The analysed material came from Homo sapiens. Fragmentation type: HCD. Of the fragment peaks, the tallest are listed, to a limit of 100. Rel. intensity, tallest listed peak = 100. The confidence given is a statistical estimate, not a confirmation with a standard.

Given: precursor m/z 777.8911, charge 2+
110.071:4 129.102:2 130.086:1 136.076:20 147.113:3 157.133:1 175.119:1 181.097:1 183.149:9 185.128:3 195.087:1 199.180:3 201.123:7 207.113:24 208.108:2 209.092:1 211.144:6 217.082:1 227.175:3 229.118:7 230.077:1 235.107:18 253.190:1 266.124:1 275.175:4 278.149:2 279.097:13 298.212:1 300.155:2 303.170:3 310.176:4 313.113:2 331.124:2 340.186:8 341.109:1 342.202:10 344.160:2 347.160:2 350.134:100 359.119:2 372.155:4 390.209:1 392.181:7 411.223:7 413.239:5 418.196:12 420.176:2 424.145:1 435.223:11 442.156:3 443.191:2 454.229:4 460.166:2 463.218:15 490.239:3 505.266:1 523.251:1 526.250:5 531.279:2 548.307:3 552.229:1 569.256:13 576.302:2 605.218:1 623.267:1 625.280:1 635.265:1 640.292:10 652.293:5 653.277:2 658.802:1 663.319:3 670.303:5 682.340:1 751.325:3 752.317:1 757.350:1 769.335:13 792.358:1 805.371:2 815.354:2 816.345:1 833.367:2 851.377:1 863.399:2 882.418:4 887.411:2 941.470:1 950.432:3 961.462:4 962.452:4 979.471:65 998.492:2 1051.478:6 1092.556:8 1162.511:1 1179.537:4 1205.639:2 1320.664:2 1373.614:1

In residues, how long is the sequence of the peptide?
It contains 13 residues.

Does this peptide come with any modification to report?
Negative.

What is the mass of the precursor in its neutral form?
It is 1553.768 Da, since (m/z − 1.00728) × 2 gives that value.

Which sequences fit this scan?
AYDLLPIENDTYK (99%)

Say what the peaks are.
129.10: y1-18, 130.09: y1-17, 136.08: imm(Y), 147.11: y1, 183.15: internal LP-28, 199.18: internal LL-28, 201.12: internal DL-28, 207.11: a2, 211.14: internal LP, 217.08: internal DT, 227.18: internal LL, 229.12: internal DL, 230.08: internal ND, 235.11: b2, 279.10: internal YD, 310.18: y2, 313.11: internal NDT-18, 331.12: internal NDT, 340.19: internal PIE, 341.11: internal END-18, 342.20: internal DLL, 350.13: b3, 359.12: internal END, 392.18: internal YDL, 411.22: y3, 435.22: a4, 454.23: internal PIEN, 460.17: internal ENDT, 463.22: b4, 490.24: y8^2, 505.27: internal YDLL, 526.25: y4, 548.31: a5, 569.26: internal PIEND, 576.30: b5, 623.27: y5-17, 640.29: y5, 670.30: internal PIENDT, 751.33: y6-18, 769.34: y6, 882.42: y7, 961.46: y8-18, 962.45: y8-17, 979.47: y8, 1092.56: y9, 1205.64: y10, 1320.66: y11

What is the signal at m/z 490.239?
The annotation at m/z 490.239 is y8^2, which stands for the last 8 residues (PIENDTYK), charge 2+.